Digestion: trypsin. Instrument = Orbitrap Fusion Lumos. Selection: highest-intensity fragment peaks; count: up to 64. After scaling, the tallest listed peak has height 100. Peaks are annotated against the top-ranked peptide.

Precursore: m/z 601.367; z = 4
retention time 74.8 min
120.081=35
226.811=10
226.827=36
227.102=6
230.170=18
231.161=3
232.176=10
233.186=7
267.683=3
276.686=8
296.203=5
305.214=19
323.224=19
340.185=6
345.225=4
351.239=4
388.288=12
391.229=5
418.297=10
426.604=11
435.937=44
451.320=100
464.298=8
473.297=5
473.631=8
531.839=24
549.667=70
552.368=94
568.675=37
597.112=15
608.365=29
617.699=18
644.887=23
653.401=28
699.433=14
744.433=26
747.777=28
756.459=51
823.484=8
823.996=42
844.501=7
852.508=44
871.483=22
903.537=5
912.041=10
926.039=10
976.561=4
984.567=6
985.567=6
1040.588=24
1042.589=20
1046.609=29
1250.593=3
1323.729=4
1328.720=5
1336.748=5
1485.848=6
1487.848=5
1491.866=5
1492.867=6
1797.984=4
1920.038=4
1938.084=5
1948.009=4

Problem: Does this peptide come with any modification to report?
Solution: Yes (a TMTpro tag on the N-terminus, a TMTpro tag on K3 and a TMTpro tag on K12).

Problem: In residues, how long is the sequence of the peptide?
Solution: Length: 12 residues.

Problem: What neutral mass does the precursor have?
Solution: 2401.439 Da; that is (m/z − 1.00728) times 4.

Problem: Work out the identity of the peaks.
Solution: 120.081: imm(F), 227.102: internal PE, 231.161: b1++, 267.683: y2-H2O++, 276.686: y2++, 305.214: whole tag, 340.185: internal PEI, 435.937: b5+++, 451.320: y1, 473.631: b6+++, 531.839: b3-NH3++, 549.667: b8+++, 552.368: y2, 568.675: b9+++, 597.112: parent-NH3++++, 617.699: b10+++, 644.887: b5-NH3++, 653.401: b5++, 699.433: y3, 756.459: y4, 823.996: b8++, 852.508: b9++, 871.483: y5, 926.039: b10++, 976.561: b11++, 984.567: y6, 985.567: y6 M+1

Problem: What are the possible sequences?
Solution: [+304.2071]-RWK[+304.2071]PEILDGFTK[+304.2071]
Confidence: 99%
Could also be: none

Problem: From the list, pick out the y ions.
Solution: y1, y2, y3, y4, y5 and y6.

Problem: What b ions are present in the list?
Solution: b1, b5, b6, b8, b9, b10 and b11.

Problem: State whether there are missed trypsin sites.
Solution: The number of missed sites is 1: after R1.

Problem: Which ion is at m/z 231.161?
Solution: mz=231.161; ion=b1++; description=the first residue (R), charge 2+